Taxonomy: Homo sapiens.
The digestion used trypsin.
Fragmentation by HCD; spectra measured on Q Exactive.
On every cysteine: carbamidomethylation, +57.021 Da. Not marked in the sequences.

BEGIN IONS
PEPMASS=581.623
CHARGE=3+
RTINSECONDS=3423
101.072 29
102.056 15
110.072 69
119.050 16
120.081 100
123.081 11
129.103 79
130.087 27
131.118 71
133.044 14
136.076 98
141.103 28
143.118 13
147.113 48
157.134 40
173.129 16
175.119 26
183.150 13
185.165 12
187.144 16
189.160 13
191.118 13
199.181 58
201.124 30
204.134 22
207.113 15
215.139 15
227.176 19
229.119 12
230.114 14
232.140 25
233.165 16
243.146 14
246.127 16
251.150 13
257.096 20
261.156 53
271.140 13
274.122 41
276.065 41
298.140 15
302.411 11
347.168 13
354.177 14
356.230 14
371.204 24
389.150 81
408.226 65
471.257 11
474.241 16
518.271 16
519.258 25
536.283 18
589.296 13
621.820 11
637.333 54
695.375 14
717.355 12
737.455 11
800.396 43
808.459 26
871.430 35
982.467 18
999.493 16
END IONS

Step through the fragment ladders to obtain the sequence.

Since the precursor at m/z 581.623 has charge 3+, its neutral mass is 1741.847 Da.

The y-ion series, read from the C-terminus, with a start of 19.018 (water plus a proton):
y1 147.113: +128.095 = K
y2 204.134: +57.021 = G
y3 261.156: +57.022 = G
y4 408.226: +147.070 = F
y5 536.283: +128.057 = Q
y6 637.333: +101.050 = T
y7 800.396: +163.063 = Y
y8 871.430: +71.034 = A
y9 999.493: +128.063 = Q
Gap from the last y ion to MH+: 743.36 = a gap that this step does not resolve

The b-ion series, read from the N-terminus, with a start of 1.007 (one proton):
b2 274.122: +273.115 = tentatively C(+57.02) + L/I, or S + W, order unknown
b3 389.150: +115.028 = D

Across the two ladders, b 389.150 to the complement of y 999.493: 355.22 = a gap that this step does not resolve

Result: [273.115 Da]D[355.22 Da]QAYTQFGGK, incomplete where a mass is shown.

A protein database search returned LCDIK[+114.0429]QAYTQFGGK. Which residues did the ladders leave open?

LC[+57.0215] weighs 273.115, for the gap of 273.115.
IK[+114.0429] weighs 355.222, for the gap of 355.22.
Its calculated mass is 1741.846 Da, and the precursor gives 1741.847.

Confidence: 99%
Ion assignments: 101.072 = imm. Q | 120.081 = imm. F | 129.103 = y1-H2O | 130.087 = y1-NH3 | 133.044 = imm. C(cam) | 136.076 = imm. Y | 147.113 = y1 | 201.124 = internal DI-CO | 204.134 = y2 | 229.119 = internal DI | 230.114 = internal TQ | 243.146 = y3-H2O | 246.127 = a2 | 261.156 = y3 | 274.122 = b2 | 276.065 = internal CD | 356.230 = internal IK[+114.0429] | 371.204 = internal K[+114.0429]Q | 389.150 = b3 | 408.226 = y4 | 471.257 = internal DIK[+114.0429] | 519.258 = y5-NH3 | 536.283 = y5 | 637.333 = y6 | 800.396 = y7 | 871.430 = y8 | 982.467 = y9-NH3 | 999.493 = y9